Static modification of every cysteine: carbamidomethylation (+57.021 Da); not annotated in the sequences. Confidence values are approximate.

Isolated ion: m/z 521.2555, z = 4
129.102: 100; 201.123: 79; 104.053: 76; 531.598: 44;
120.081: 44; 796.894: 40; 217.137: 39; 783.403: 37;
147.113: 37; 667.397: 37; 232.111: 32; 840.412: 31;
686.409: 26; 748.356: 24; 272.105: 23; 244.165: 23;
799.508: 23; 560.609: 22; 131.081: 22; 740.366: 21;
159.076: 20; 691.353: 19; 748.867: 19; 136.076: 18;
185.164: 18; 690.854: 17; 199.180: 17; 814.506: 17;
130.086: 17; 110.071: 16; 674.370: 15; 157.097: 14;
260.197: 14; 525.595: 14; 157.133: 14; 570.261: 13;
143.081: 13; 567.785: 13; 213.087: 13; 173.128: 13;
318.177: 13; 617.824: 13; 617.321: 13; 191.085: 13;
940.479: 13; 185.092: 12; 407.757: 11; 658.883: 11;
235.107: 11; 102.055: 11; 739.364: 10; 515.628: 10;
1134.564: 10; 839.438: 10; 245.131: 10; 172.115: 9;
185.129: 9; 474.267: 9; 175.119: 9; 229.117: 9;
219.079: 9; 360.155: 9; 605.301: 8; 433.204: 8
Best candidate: ASMISPDFVGHTVAVHN[+0.9840]GNK - fairly high
Modified residues: deamidation on N17
Molecular formula: C90H140N26O29S
Mass error: -3.4 ppm
Backbone bonds with an ion: 14 of 19
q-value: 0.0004
Peak labels: imm M (104.053) | imm H (110.071) | imm F (120.081) | y1-H2O (129.102) | y1-NH3 (130.086) | y2(2+) (131.081) | y1 (147.113) | internal VG (157.097) | b2 (159.076) | internal IS-CO (173.128) | internal SP (185.092) | internal SM-CO (191.085) | internal IS (201.123) | internal PD (213.087) | internal MI-CO (217.137) | internal SM (219.079) | internal MI (245.131) | b3-H2O (272.105) | y3 (318.177) | internal PDF (360.155) | y4 (433.204) | y15(3+) (531.598) | y16(3+) (560.609) | y11(2+) (567.785) | y5 (570.261) | y12(2+) (617.321) | y12(2+) iso1 (617.824) | y13(2+) (690.854) | y13(2+) iso1 (691.353) | y14-H2O(2+) (739.364) | y7 (740.366) | y15(2+) (796.894) | y8 (839.438) | y16(2+) (840.412) | y9 (940.479) | y11 (1134.564)

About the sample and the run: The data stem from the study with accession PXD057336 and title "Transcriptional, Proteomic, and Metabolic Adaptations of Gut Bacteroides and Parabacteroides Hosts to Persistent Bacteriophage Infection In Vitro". Enzymatic digestion was performed using trypsin. Acquisition: HCD on Orbitrap Exploris 480.